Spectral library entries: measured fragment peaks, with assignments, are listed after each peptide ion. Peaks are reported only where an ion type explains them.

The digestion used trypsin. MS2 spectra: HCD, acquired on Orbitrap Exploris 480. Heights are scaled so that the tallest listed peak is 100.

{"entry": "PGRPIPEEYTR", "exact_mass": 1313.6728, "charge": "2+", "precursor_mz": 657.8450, "productMz": [102.056, 112.087, 136.075, 155.082, 157.109, 158.093, 175.119, 227.103, 259.093, 259.141, 283.189, 294.156, 311.183, 391.208, 422.206, 438.734, 439.231, 493.326, 504.296, 519.207, 521.321, 561.782, 568.274, 570.791, 572.297, 580.812, 609.323, 648.843, 649.333, 719.425, 747.415, 777.337, 794.369, 848.467, 876.461, 987.481, 1004.506, 1011.534, 1039.536, 1112.570, 1122.555, 1140.573, 1200.593], "I": [3, 8, 8, 3, 3, 4, 27, 4, 11, 5, 5, 14, 56, 3, 2, 5, 22, 4, 5, 2, 14, 3, 21, 2, 4, 6, 2, 15, 60, 3, 18, 7, 24, 4, 26, 2, 100, 2, 9, 5, 5, 10, 6], "ann": ["imm(E)", "imm(R-NH3)", "imm(Y)", "b2", "y1-H2O", "y1-NH3", "y1", "int PE", "int EE", "y2-NH3", "a3", "b3-NH3", "b3", "b4-NH3", "y3-NH3", "b8²⁺", "y3", "a5", "b5-NH3", "int PEEY", "b5", "b10-H2O²⁺", "y4", "b10²⁺", "y9-NH3²⁺", "y9²⁺", "y10²⁺", "precursor-H2O²⁺", "precursor-NH3²⁺", "a7", "b7", "y6-NH3", "y6", "a8", "b8", "y8-NH3", "y8", "a9", "b9", "a10", "b10-H2O", "b10", "y10-NH3"]}
Probability correct: 99%

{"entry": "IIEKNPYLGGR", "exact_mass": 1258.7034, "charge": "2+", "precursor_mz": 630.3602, "productMz": [102.055, 143.118, 171.112, 175.119, 199.181, 227.176, 240.135, 243.135, 258.146, 289.162, 331.687, 353.220, 354.175, 356.219, 371.230, 372.186, 402.247, 452.753, 484.312, 485.274, 508.270, 517.276, 565.308, 573.817, 580.343, 581.333, 598.355, 621.357, 621.853, 645.340, 662.363, 759.374, 776.406, 904.501, 1033.542, 1146.630], "I": [5, 5, 2, 5, 39, 21, 28, 5, 8, 10, 2, 10, 2, 7, 23, 4, 4, 20, 5, 3, 10, 21, 6, 25, 5, 4, 20, 2, 7, 2, 100, 4, 76, 31, 60, 4], "ann": ["imm(E)", "int LG-CO", "int LG", "y1", "a2", "b2", "int EK-H2O", "int IE", "int EK", "y3", "y6²⁺", "int IEK-H2O", "int EKN-H2O", "b3", "int IEK", "int EKN", "y4", "y8²⁺", "b4", "int IEKN", "y9-H2O²⁺", "y9²⁺", "y5", "y10²⁺", "b5-H2O", "b5-NH3", "b5", "precursor-H2O²⁺", "precursor-NH3²⁺", "y6-NH3", "y6", "y7-NH3", "y7", "y8", "y9", "y10"]}
Probability correct: 99%